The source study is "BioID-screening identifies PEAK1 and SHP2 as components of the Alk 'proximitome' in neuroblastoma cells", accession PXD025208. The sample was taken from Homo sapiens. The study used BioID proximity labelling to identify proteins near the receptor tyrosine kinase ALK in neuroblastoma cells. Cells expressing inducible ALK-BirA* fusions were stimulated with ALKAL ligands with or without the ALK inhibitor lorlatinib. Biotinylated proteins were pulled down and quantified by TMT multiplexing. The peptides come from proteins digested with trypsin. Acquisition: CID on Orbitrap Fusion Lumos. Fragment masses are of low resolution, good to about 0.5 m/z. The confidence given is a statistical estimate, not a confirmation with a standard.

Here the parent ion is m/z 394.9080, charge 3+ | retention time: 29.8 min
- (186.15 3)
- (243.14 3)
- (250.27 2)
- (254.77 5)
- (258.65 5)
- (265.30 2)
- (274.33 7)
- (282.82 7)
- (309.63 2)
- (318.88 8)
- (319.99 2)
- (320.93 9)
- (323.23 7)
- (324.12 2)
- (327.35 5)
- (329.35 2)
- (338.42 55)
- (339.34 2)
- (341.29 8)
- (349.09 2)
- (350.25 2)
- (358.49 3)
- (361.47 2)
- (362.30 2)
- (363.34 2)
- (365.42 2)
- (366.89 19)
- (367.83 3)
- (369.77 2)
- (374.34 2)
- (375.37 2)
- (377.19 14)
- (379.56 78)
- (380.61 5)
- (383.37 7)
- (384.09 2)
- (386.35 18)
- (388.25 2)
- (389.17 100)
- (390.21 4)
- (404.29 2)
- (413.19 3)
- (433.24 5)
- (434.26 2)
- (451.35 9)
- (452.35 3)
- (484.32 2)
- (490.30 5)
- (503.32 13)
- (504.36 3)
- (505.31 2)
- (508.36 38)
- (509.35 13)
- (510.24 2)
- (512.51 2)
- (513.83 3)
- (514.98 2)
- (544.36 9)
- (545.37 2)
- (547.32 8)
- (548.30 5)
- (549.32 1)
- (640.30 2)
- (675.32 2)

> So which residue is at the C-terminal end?
Lysine [K].

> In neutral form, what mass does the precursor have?
First m/z − 1.00728, then × 3: 1181.702 Da.

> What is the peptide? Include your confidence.
[TMTpro]-GAGGQGK[TMTpro] [very likely]

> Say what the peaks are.
y3++ (318.88), b5++ (338.42), b6++ (366.89), p-H2O+++ (389.17), b2 (433.24), b2 M+1 (434.26), y1 (451.35), y1 M+1 (452.35), y2 (508.36), y2 M+1 (509.35), b4 (547.32)

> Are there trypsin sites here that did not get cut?
Missed sites: 0.